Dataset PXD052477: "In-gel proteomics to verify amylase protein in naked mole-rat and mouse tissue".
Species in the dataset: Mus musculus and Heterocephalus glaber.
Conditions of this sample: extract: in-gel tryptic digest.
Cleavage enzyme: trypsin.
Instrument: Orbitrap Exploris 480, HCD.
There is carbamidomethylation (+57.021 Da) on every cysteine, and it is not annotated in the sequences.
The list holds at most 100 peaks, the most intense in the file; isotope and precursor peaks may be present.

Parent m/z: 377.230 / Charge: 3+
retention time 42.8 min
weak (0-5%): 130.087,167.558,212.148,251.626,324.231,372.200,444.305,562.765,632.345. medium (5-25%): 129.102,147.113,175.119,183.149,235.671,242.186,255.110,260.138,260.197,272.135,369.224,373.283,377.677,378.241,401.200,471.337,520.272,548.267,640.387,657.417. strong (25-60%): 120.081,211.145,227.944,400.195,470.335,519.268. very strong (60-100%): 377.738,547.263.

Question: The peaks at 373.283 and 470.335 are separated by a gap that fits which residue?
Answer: Measured gap 97.052 versus residue mass 97.053: a match to proline (P).

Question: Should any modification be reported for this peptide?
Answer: Modifications to report: none.

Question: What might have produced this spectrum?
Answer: DRQFLPLIK
Estimated probability: 99%

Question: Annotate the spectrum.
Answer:
- immonium F, 120.08
- y1-H2O, 129.10
- y1-NH3, 130.09
- y1, 147.11
- internal LP-CO, 183.15
- internal LP, 211.15
- internal LP isotope, 212.15
- y4++, 235.67
- y2-H2O, 242.19
- b2-NH3, 255.11
- y2, 260.20
- b2, 272.14
- internal LPL, 324.23
- a3, 372.20
- y3, 373.28
- b3, 400.20
- b3 isotope, 401.20
- y4, 470.34
- y4 isotope, 471.34
- a4, 519.27
- a4 isotope, 520.27
- b4, 547.26
- b4 isotope, 548.27

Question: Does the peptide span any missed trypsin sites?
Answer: Uncut after R2; total 1.

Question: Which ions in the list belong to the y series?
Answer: y1, y2, y3 and y4.